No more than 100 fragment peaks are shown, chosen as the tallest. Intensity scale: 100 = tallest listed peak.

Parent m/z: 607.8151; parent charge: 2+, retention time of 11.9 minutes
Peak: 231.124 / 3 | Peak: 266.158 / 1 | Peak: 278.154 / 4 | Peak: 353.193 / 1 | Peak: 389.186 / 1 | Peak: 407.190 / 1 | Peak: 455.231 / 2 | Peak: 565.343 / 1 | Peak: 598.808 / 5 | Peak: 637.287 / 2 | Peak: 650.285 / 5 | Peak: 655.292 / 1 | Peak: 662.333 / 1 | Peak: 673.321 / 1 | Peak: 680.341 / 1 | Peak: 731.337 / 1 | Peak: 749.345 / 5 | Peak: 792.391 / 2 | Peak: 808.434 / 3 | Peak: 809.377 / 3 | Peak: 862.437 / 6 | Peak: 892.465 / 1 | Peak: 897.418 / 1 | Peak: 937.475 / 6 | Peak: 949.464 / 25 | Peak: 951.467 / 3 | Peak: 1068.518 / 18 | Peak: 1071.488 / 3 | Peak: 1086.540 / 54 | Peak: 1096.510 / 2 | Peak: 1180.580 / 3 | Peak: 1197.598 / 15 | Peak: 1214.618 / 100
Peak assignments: 278.154 = y2 +MK, 407.190 = y3 +E, 650.285 = y5 +NE, 749.345 = y6 +V, 862.437 = y7 +L, 949.464 = y8 +S, 1086.540 = y9 +H, 266.158 = b2 +KH, 353.193 = b3 +S, 565.343 = b5 +LV, 808.434 = b7 +NE, 937.475 = b8 +E, 1068.518 = b9 +M, 389.186 = y3-H2O, 731.337 = y6-H2O, 598.808 = p-H2O^2+, 1214.618 = p
Candidates, best first:
1. KHSLVNEEMK (99%)
Molecular formula: C51H87N15O17S
Monoisotopic mass: 1213.6125 Da
Explained intensity: 84%
Backbone bonds with an ion: 8 of 9
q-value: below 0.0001
Taxon: Flavobacterium johnsoniae
Neutral mass: 1213.616 Da
Stretches of unproven order: N6-E7

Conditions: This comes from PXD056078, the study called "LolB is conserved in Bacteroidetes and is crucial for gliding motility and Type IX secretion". Taxon: Flavobacterium johnsoniae. Enzymatic digestion was performed using trypsin. These spectra were measured on timsTOF Pro.